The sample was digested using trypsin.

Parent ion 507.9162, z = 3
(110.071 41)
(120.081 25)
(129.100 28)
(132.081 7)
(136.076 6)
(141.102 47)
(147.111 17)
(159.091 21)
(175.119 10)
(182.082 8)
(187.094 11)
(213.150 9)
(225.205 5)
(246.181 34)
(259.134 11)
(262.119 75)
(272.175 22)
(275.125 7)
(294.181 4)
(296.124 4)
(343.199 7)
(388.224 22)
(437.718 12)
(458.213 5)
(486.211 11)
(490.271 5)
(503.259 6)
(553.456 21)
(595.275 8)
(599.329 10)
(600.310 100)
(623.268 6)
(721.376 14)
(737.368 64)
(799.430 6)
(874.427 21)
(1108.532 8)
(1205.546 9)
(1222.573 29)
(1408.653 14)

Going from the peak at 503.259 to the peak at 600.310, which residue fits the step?
The spacing comes out at 97.051. That corresponds to proline (P), residue mass 97.053.

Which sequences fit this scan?
1. LWNSFHHPDNVR, 0.99

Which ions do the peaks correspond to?
110.071 → imm. H
120.081 → imm. F
159.091 → imm. W
175.119 → y1
272.175 → a2
275.125 → int. HH
437.718 → y7 2+
486.211 → int. NSFH
503.259 → y4
600.310 → y5
737.368 → y6
874.427 → y7
1108.532 → y9
1205.546 → y10-NH3
1222.573 → y10
1408.653 → y11

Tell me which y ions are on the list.
y1, y4, y5, y6, y7, y9, y10 and y11.

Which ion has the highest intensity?
The peak at m/z 600.310 is the ion y5, which here means the last 5 residues (PDNVR), charge 1+.